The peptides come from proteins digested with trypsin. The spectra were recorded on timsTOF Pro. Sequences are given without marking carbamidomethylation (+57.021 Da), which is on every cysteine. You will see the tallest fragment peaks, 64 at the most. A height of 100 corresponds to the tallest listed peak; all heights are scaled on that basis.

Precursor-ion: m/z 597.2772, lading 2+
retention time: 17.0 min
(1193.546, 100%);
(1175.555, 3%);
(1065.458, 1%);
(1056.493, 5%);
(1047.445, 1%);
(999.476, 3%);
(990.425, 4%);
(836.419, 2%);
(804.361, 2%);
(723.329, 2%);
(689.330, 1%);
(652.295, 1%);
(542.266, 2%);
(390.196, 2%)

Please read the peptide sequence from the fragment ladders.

The 2+ precursor ion, m/z 597.2772, has neutral mass 1192.540 Da.

y series, reading in from the C-terminus, initial value water plus a proton (19.018):
y 390.196: +371.178 = a gap (residues unknown)
y 652.295: +262.099 = possibly D + F, or M + M (order not shown)
y 723.329: +71.034 = A
y 836.419: +113.090 = L/I
y 999.476: +163.057 = Y
y 1056.493: +57.017 = G
Delta (MH+ - last y): 137.05 = H

b ions in order from the N-terminus, measured from a proton (1.007):
b 542.266: +541.259 = a gap (residues unknown)
b 689.330: +147.064 = F
b 804.361: +115.031 = D
b 990.425: +186.064 = possibly W, or A + D, or E + G (order not shown)
b 1047.445: +57.020 = G
From the end of the b ladder to the whole peptide (MH+, less water): 128.09 = K

Reading, N- to C-terminus: HGYLAFD<186.064>GK (unresolved stretches are given as masses). Any L could be I.

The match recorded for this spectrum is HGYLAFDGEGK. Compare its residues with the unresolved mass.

186.064 = GE (calculated 186.064)
The peptide's calculated mass is 1192.551 Da.

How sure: 99%
What each peak is: 390.196 [y4]; 652.295 [y6 +FD]; 723.329 [y7 +A]; 836.419 [y8 +L]; 999.476 [y9 +Y]; 1056.493 [y10 +G]; 542.266 [b5]; 689.330 [b6 +F]; 804.361 [b7 +D]; 990.425 [b9 +GE]; 1047.445 [b10 +G]; 1193.546 [precursor]